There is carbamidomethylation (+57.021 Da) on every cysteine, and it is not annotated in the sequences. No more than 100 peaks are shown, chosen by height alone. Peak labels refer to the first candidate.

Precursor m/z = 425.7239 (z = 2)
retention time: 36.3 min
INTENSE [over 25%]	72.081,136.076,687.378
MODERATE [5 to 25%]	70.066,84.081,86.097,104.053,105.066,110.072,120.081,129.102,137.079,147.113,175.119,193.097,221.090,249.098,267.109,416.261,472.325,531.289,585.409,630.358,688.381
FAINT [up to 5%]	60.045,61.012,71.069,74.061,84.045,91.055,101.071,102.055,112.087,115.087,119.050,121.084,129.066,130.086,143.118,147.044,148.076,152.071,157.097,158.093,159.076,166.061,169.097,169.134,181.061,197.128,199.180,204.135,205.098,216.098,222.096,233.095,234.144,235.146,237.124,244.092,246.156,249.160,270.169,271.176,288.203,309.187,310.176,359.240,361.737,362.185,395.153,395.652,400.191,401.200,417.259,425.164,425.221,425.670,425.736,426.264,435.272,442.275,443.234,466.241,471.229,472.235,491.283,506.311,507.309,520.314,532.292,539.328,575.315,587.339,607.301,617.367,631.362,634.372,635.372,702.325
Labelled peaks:
175.119  y1 +R
288.203  y2 +L
416.261  y3 +Q
531.289  y4 +D
630.358  y5 +V
687.378  y6 +G
221.090  b2 +YG
158.093  y1-NH3
271.176  y2-NH3
193.097  a2
129.102  GV-CO internal
157.097  GV internal
216.098  DQ-CO internal
244.092  DQ internal
72.081  immonium V
84.045  immonium Q-NH3
86.097  immonium L/I
101.071  immonium Q
112.087  immonium R-NH3
136.076  immonium Y
137.079  immonium Y 13C
222.096  b2 13C
532.292  y4 13C
631.362  y5 13C
688.381  y6 13C
ID: YGVDQLR, probability 99%
Formula: C37H59N11O12; Monoisotopic mass: 849.4345 Da; Precursor mass error: -1.4 ppm; Cleavages seen: 6 of 6; Measured neutral mass: 849.433 Da

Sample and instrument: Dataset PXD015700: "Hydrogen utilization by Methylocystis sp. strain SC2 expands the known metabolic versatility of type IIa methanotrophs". The sample material stems from Methylocystis hydrogenophila. Sample details: strain: SC2; material: cells. Digestion of the proteins employed trypsin. Recorded on Q Exactive.